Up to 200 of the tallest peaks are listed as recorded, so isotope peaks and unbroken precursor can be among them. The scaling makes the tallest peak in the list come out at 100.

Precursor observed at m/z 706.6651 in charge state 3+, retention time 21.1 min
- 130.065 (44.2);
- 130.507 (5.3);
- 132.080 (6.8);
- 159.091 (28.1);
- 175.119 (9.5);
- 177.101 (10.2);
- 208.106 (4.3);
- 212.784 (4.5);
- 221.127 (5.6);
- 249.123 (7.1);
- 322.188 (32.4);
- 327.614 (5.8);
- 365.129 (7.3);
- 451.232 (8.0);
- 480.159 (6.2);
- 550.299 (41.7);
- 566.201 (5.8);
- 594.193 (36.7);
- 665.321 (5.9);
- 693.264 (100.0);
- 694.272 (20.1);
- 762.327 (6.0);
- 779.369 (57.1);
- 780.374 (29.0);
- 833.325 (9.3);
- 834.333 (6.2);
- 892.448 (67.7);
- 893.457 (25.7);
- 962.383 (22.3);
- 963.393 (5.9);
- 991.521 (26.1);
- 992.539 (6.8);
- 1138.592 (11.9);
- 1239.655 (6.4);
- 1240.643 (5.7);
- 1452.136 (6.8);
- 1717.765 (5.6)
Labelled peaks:
m/z 159.091: imm. W
m/z 175.119: y1
m/z 177.101: a1
m/z 221.127: int(TF-28)
m/z 249.123: int(TF)
m/z 322.188: y2
m/z 365.129: b2
m/z 451.232: y3
m/z 480.159: b3
m/z 550.299: y4
m/z 566.201: a4
m/z 594.193: b4
m/z 665.321: y5
m/z 693.264: b5
m/z 694.272: b5 iso1
m/z 779.369: y6
m/z 780.374: y6 iso1
m/z 892.448: y7
m/z 893.457: y7 iso1
m/z 962.383: b7-18
m/z 963.393: b7-18 iso1
m/z 991.521: y8
m/z 1138.592: y9
m/z 1239.655: y10
Best candidate: [Carbamidomethyl]-FC[Carbamidomethyl]DNVWTFVLNDVEFR (fairly high)
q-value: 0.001
Species: Homo sapiens
Neutral mass: 2116.973 Da
Order not fixed by the main ion series: F1-C2

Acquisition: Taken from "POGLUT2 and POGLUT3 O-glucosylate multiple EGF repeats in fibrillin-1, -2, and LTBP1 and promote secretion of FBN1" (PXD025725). organism=Homo sapiens. Purified proteins reduced (TCEP/urea), alkylated with iodoacetamide, trypsin digested, ZipTip C18 desalted; nano-LC on EasySpray PepMap C18, 30 min gradient, Q Exactive positive mode, top-10 HCD DDA. Sample conditions: strain: HEK293T; material: recombinant protein purified from conditioned medium; genotype: wild type; protein: FBN1 N-terminal fragment. Protein cleavage by trypsin. The fragmentation method was HCD, and the measurements were made on Q Exactive.